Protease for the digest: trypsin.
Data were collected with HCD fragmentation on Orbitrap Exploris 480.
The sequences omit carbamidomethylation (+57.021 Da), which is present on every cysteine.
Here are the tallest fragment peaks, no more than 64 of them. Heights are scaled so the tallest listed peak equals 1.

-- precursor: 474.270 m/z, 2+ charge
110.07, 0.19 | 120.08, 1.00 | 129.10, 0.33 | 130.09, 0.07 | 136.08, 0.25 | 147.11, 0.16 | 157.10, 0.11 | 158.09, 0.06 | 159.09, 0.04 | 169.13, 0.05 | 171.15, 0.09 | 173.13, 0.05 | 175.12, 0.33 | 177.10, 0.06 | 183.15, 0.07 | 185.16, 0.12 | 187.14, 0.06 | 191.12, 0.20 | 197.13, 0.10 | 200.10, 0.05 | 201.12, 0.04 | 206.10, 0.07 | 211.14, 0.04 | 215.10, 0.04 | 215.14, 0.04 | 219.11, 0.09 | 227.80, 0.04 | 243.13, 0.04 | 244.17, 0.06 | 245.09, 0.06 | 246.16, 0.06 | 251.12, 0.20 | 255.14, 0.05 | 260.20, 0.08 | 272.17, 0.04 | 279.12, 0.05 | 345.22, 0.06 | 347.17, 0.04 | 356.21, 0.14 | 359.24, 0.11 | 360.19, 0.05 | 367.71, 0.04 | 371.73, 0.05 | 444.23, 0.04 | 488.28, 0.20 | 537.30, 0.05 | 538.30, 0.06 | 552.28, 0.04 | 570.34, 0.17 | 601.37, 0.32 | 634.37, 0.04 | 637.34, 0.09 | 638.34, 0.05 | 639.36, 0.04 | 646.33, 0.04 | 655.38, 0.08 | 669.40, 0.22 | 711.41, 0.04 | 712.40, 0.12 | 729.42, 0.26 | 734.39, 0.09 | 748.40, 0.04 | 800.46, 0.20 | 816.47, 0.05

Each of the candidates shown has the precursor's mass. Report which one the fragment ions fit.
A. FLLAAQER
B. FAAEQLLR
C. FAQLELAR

C (FAQLELAR). Matched b and y ion counts: 2 for A, 4 for B and 9 for C.

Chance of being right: 95%
Fragment matches: imm. F 120.08, y1-NH3 158.09, y1 175.12, a2 191.12, int. AQ 200.10, int. LE-CO 215.14, b2 219.11, int. LE 243.13, y2 246.16, b3 347.17, y6-H2O²⁺ 356.21, y3 359.24, y4 488.28, y5 601.37, y6-H2O 711.41, y6-NH3 712.40, y6 729.42, y7 800.46